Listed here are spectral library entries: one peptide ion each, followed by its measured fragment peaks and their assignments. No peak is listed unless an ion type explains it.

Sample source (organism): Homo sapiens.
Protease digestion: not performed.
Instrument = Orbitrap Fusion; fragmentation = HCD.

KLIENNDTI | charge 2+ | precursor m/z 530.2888
  84.044 / 1219 (imm(E-18))
  84.081 / 4731 (imm(K-17))
  86.096 / 10000 (imm(L/I))
  87.055 / 616 (imm(N))
  88.039 / 669 (imm(D))
  102.055 / 506 (imm(E))
  132.102 / 5786 (y1)
  215.139 / 665 (y2-18)
  217.082 / 595 (internal DT)
  224.176 / 455 (b2-18)
  233.150 / 1858 (y2)
  242.187 / 734 (b2)
  337.260 / 695 (b3-18)
  355.271 / 2369 (b3)
  414.217 / 535 (b7^2)
  455.733 / 536 (b8-18^2)
  456.228 / 746 (b8-17^2)
  464.741 / 4456 (b8^2)
  484.314 / 1016 (b4)
  521.283 / 4338 (precursor-18^2)
  581.331 / 620 (b5-17)
  598.358 / 477 (b5)
  705.306 / 678 (y6)
  712.399 / 695 (b6)
  827.427 / 4136 (b7)
  910.460 / 951 (b8-18)
  911.453 / 958 (b8-17)
  928.473 / 6582 (b8)
Probability: 0.99

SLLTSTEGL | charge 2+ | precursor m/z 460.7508
  84.044 / 823 (imm(E-18))
  86.096 / 10000 (imm(L/I))
  102.055 / 865 (imm(E))
  132.102 / 4858 (y1)
  161.092 / 279 (internal TS-28)
  169.061 / 258 (internal EG-18)
  171.076 / 734 (internal TS-18)
  171.113 / 461 (y2-18)
  173.128 / 5464 (a2)
  187.071 / 222 (internal EG)
  187.144 / 424 (internal LT-28)
  189.087 / 327 (internal TS)
  189.123 / 4739 (y2)
  197.128 / 296 (internal LT-18)
  201.123 / 3232 (b2)
  203.103 / 288 (internal TE-28)
  213.087 / 258 (internal TE-18)
  215.139 / 934 (internal LT)
  231.097 / 503 (internal TE)
  300.155 / 484 (y3-18)
  314.207 / 1055 (b3)
  318.166 / 436 (y3)
  397.245 / 511 (b4-18)
  415.254 / 2507 (b4)
  419.214 / 497 (y4)
  484.276 / 486 (b5-18)
  506.246 / 751 (y5)
  585.323 / 355 (b6-18)
  589.286 / 231 (y6-18)
  603.335 / 266 (b6)
  607.294 / 837 (y6)
  714.366 / 790 (b7-18)
  720.378 / 524 (y7)
  732.378 / 568 (b7)
  771.387 / 692 (b8-18)
  789.398 / 991 (b8)
Probability: 0.99